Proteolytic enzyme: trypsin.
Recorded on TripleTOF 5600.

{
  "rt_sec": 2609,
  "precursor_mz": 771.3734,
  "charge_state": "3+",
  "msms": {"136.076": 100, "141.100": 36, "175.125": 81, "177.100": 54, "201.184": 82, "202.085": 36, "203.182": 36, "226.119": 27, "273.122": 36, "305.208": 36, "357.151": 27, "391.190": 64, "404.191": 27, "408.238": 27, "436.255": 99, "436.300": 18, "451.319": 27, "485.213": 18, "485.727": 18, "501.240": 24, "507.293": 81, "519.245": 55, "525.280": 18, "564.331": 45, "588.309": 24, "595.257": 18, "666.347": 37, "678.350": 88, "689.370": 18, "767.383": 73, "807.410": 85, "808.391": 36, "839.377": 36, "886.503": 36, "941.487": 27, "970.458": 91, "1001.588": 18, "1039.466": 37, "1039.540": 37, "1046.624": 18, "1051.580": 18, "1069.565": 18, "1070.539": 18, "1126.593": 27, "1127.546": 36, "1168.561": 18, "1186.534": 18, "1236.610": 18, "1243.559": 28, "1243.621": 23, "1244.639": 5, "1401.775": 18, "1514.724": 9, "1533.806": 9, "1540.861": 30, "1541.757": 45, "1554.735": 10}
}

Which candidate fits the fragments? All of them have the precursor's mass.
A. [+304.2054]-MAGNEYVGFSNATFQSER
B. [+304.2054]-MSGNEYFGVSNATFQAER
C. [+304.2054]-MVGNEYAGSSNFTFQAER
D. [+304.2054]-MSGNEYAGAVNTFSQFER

Option A. Per candidate, the matched b and y ions number 11 for A, 1 for B, 3 for C and 3 for D.

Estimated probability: 0.99
Ions assigned: 136.08 imm. Y, 436.26 b1, 970.46 b6, 678.35 b4, 807.41 b5, 507.29 b2, 767.38 y6, 391.19 y3, 519.25 y4, 1039.47 y9, 305.21 whole tag, 1243.56 y11, 501.24 y4-H2O, 1168.56 y10-H2O, 1186.53 y10